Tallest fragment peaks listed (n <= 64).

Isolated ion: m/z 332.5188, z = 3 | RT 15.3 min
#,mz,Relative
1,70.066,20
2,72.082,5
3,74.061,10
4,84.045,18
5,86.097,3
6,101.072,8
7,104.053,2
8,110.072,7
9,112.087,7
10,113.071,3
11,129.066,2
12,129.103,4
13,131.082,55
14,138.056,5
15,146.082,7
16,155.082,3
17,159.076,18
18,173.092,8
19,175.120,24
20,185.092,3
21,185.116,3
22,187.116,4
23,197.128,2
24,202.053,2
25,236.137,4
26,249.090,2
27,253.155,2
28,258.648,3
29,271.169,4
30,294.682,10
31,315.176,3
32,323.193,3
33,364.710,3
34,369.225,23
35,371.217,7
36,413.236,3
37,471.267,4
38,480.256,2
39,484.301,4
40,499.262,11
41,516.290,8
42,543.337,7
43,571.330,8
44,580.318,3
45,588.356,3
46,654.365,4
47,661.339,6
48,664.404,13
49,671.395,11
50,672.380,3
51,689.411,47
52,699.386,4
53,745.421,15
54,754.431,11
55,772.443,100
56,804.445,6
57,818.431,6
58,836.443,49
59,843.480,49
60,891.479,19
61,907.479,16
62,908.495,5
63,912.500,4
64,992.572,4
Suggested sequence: SSRPAQPPR
How sure: very likely, 90%
Molecular formula: C41H70N16O13; Calculated monoisotopic mass: 994.5308 Da; Cleavages seen: 4 of 8; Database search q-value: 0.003; Protein: Glycosylated lysosomal membrane protein (GLMP, Q8WWB7); Location: 200-208; Residues whose order the peaks leave open: S2-A5
Peak annotations:
ion	m/z
immonium P	70.07
immonium Q-NH3	84.05
immonium Q	101.07
immonium R-NH3	112.09
y1	175.12
y3^2	185.12
y3	369.23
a5	471.27
y4-NH3	480.26
b5	499.26
y7-NH3	804.45
y8-NH3	891.48
y8	908.50

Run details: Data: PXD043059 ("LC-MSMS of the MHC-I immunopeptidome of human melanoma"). Species: Homo sapiens. Recorded for this sample: extract: MHC class I immunoprecipitated peptides. Peptides analyzed as is, no protease digest. MS instrument: orbitrap.